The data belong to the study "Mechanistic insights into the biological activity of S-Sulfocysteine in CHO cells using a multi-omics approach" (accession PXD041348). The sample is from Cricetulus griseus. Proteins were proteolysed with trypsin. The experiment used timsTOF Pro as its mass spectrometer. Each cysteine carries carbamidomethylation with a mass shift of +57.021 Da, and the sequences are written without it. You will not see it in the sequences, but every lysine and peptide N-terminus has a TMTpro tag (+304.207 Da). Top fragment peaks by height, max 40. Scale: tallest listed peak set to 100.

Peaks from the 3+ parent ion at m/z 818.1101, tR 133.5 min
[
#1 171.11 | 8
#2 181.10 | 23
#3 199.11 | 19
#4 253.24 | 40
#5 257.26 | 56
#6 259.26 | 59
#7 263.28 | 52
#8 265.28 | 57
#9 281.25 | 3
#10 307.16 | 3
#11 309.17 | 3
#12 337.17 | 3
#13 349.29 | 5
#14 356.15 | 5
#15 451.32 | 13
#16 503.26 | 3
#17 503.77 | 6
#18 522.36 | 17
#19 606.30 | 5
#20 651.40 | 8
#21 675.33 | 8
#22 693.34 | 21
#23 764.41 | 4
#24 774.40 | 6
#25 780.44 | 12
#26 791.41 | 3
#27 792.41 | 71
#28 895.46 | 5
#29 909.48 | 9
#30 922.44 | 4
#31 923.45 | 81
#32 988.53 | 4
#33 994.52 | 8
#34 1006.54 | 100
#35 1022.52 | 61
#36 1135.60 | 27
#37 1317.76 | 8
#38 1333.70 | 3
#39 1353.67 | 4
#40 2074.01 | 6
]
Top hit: EGDSVMVLPTIPEEEAK
Est. probability: 99%
Other contenders: n/a
PTMs: only the fixed ones
Chemical formula: C95[13C]14H180N20[15N]4O36S
Monoisotopic mass: 2451.3064 Da
Intensity explained: 62%
Bond coverage: 13 of 16
Measured neutral mass: 2451.308 Da
Residues the ladder does not order: E1-D3, P9-T10
Assignments:
171.11	int. PT-CO
181.10	int. PT-H2O
199.11	int. PT
356.15	int. PEE
451.32	y1
503.77	y6²⁺
522.36	y2
606.30	b3
651.40	y3
675.33	b4-H2O
693.34	b4
764.41	a5
774.40	b5-H2O
780.44	y4
792.41	b5
909.48	y5
923.45	b6
988.53	y6-H2O
994.52	a7
1006.54	y6
1022.52	b7
1135.60	b8
1333.70	b10